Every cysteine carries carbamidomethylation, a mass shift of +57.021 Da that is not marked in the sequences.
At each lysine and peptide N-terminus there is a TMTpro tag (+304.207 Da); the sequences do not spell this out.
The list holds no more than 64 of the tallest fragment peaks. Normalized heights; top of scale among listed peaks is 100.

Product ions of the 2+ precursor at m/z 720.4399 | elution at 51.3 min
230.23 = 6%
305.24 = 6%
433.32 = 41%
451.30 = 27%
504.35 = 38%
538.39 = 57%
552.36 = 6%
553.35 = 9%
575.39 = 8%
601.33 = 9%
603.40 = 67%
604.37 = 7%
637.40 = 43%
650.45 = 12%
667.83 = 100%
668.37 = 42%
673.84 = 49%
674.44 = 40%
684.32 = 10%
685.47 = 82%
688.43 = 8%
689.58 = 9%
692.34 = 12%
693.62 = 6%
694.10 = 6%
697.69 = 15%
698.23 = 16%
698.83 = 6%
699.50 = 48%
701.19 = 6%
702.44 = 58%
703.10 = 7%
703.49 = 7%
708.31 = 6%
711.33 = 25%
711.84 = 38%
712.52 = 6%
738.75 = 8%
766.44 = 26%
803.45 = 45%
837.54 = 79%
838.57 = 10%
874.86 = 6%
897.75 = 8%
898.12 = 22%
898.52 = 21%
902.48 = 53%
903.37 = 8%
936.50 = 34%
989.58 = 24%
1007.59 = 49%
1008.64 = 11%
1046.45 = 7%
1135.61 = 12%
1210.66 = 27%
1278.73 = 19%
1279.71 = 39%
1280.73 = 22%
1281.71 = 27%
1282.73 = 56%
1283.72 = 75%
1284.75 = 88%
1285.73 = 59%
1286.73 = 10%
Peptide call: QAVAEVSK (prob. 99%)
Modifications: only the fixed ones; Molecular formula: C51[13C]14H112N12[15N]4O19; Calculated mass: 1438.8641 Da; Mass error: +0.8 ppm; Share of listed intensity explained: 39%; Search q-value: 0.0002; Measured neutral mass: 1438.865 Da; Residues the ladder does not order: none
Peak annotations: y1 at 451.30, y2 at 538.39, y3 at 637.40, y4 at 766.44, y5 at 837.54, y6 at 936.50, y7 at 1007.59, b1 at 433.32, b2 at 504.35, b3 at 603.40, b4 at 674.44, b5 at 803.45, b6 at 902.48, b7 at 989.58, a3 at 575.39, precursor-18(2+) at 711.33, b3 isotope at 604.37, y5 isotope at 838.57, b6 isotope at 903.37, y7 isotope at 1008.64

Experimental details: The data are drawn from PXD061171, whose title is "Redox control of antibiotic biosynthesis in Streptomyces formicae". The sample was taken from Streptomyces formicae. Sample conditions: material: whole-cell biomass; medium: SFM agar; time: 5 days growth. Proteins were proteolysed with trypsin. MS/MS on Orbitrap Eclipse, fragmentation by CID. The fragment scans are low resolution (about ±0.5 m/z).